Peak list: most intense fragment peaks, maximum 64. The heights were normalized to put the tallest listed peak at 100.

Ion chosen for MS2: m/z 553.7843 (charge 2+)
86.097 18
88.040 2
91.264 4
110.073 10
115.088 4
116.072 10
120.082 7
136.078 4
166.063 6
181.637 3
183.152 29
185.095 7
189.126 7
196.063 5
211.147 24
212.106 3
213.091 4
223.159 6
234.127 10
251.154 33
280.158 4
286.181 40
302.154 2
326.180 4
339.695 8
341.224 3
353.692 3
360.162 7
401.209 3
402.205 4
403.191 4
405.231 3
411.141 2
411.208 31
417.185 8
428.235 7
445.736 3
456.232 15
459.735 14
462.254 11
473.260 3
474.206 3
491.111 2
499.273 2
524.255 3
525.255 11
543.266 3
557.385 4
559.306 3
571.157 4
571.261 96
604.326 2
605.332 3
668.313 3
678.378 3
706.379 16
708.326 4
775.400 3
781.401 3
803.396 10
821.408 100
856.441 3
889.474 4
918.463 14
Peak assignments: 189.126 [y2 +LG] | 286.181 [y3 +P] | 401.209 [y4 +D] | 856.441 [y9] | 251.154 [b2 +LH] | 405.231 [b4 +PG] | 462.254 [b5 +G] | 559.306 [b6 +P] | 280.158 [b6^2] | 706.379 [b7 +F] | 353.692 [b7^2] | 821.408 [b8 +D] | 411.208 [b8^2] | 918.463 [b9 +P] | 459.735 [b9^2] | 803.396 [b8-H2O] | 402.205 [b8-H2O^2] | 223.159 [a2] | 183.152 [internal-PL-CO] | 185.095 [internal-DP-CO] | 211.147 [internal-PL] | 212.106 [internal-PGG] | 213.091 [internal-DP] | 302.154 [internal-GPF] | 360.162 [internal-PFD] | 417.185 [internal-GPFD] | 456.232 [internal-PGGPF] | 571.261 [internal-PGGPFD] | 86.097 [L/I immonium] | 88.040 [D immonium] | 110.073 [H immonium] | 120.082 [F immonium]
Best candidate: LHPGGPFDPLG
Match probability: 99%
Other possibilities: none in contention
Mass error: -1.4 ppm
Matched intensity: 80%
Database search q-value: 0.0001

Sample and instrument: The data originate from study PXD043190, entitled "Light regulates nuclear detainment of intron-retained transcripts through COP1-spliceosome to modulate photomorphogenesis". Organism of origin: Arabidopsis thaliana. Recorded for this sample: genotype: DCS3 overexpression (HA tag); treatment: immunoprecipitation bait DCS3 (HA tag). The peptides come from proteins digested with trypsin. Setup: Orbitrap Fusion, HCD.